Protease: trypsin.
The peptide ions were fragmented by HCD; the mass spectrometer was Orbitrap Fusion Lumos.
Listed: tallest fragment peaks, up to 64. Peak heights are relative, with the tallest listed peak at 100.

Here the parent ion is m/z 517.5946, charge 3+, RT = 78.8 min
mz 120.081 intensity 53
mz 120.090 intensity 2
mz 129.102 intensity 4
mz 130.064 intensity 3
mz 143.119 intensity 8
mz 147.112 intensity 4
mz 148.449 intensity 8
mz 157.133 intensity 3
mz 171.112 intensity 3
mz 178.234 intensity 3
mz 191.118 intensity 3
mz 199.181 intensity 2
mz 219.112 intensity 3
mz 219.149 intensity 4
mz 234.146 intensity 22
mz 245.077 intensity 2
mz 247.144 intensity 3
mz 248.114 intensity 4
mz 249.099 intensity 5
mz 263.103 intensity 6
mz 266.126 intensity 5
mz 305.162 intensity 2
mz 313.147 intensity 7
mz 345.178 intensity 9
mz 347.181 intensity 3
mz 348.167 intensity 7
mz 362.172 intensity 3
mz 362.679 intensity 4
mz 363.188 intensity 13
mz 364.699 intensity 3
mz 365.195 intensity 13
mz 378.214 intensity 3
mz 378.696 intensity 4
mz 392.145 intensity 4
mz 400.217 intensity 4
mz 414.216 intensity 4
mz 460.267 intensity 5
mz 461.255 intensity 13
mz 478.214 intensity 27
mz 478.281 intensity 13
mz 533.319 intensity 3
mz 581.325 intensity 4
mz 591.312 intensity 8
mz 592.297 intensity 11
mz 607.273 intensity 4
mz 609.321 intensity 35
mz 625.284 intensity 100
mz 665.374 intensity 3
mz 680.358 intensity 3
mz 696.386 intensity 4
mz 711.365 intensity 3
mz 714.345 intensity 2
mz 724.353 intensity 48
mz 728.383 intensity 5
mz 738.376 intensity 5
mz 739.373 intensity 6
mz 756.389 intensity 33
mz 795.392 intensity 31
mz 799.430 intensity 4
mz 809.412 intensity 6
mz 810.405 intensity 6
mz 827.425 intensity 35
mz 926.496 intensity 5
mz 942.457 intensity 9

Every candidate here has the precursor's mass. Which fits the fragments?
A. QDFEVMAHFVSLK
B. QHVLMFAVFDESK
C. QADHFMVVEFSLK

B.

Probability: 99%
Explained peaks: 147.11 y1; 234.15 y2; 363.19 y3; 478.21 y4; 625.28 y5; 313.15 y5^2; 724.35 y6; 362.68 y6^2; 795.39 y7; 942.46 y8; 266.13 b2; 365.20 b3; 478.28 b4; 609.32 b5; 305.16 b5^2; 756.39 b6; 378.70 b6^2; 827.43 b7; 414.22 b7^2; 926.50 b8; 129.10 y1-H2O; 345.18 y3-H2O; 607.27 y5-H2O; 248.11 b2-H2O; 249.10 b2-NH3; 347.18 b3-H2O; 348.17 b3-NH3; 460.27 b4-H2O; 461.26 b4-NH3; 591.31 b5-H2O; 592.30 b5-NH3; 738.38 b6-H2O; 809.41 b7-H2O; 810.41 b7-NH3; 581.33 a5; 799.43 a7; 143.12 internal AV-CO; 171.11 internal AV; 191.12 internal FA-CO; 219.11 internal FA; 219.15 internal VF-CO; 245.08 internal DE; 247.14 internal VF; 263.10 internal FD; 362.17 internal VFD; 392.15 internal FDE; 120.08 immonium F